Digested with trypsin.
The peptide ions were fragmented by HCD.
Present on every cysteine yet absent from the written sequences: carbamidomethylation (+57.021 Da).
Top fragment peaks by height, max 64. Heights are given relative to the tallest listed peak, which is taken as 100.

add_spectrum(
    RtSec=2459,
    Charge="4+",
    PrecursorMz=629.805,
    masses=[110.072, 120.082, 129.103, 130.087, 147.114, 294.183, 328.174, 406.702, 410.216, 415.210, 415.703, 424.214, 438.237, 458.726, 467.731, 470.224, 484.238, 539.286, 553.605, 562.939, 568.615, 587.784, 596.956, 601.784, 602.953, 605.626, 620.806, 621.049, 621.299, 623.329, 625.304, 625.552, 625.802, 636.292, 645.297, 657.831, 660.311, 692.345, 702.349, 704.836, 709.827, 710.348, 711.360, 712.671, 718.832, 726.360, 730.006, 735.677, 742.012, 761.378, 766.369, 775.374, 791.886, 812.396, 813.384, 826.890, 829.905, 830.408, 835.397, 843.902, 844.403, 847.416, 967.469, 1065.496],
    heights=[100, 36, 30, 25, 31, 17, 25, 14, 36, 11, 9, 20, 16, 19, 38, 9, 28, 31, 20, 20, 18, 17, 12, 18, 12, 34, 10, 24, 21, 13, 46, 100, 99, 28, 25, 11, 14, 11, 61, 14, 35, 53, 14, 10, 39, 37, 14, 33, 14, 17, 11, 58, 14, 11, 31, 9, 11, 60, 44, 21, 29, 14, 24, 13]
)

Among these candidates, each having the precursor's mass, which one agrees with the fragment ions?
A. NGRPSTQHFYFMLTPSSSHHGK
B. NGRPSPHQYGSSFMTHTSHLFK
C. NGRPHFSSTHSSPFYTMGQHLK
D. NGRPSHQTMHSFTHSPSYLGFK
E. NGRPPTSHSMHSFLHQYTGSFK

Chosen: E (NGRPPTSHSMHSFLHQYTGSFK). Matching the b and y ions to the spectrum gives 2 for A, 3 for B, 2 for C, 3 for D and 28 for E.

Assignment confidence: secure
Ions assigned: 110.072 (immonium H), 120.082 (immonium F), 129.103 (y(1)-H2O), 130.087 (y(1)-NH3), 147.114 (y(1)), 294.183 (y(2)), 328.174 (b(3)), 406.702 (y(7)-H2O++), 415.210 (b(8)-H2O++), 415.703 (y(7)++), 424.214 (b(8)++), 438.237 (y(4)), 458.726 (b(9)-H2O++), 467.731 (b(9)++), 484.238 (y(8)++), 539.286 (y(5)), 562.939 (b(15)+++), 601.784 (b(11)++), 602.953 (y(15)+++), 605.626 (b(16)+++), 623.329 (b(6)), 625.304 (precursor-H2O++++), 625.552 (precursor-NH3++++), 625.802 (precursor-NH3++++ iso1), 636.292 (b(12)-H2O++), 645.297 (b(12)++), 657.831 (y(11)++), 692.345 (b(7)-H2O), 702.349 (y(6)), 709.827 (b(13)-H2O++), 712.671 (b(19)+++), 718.832 (b(13)++), 726.360 (y(12)++), 766.369 (b(14)-H2O++), 775.374 (b(14)++), 791.886 (y(13)++), 812.396 (y(7)-H2O), 813.384 (y(7)-NH3), 826.890 (y(14)-NH3++), 830.408 (y(7)), 835.397 (y(14)++), 843.902 (b(15)++), 844.403 (b(15)++ iso1), 847.416 (b(8)), 967.469 (y(8)), 1065.496 (b(10))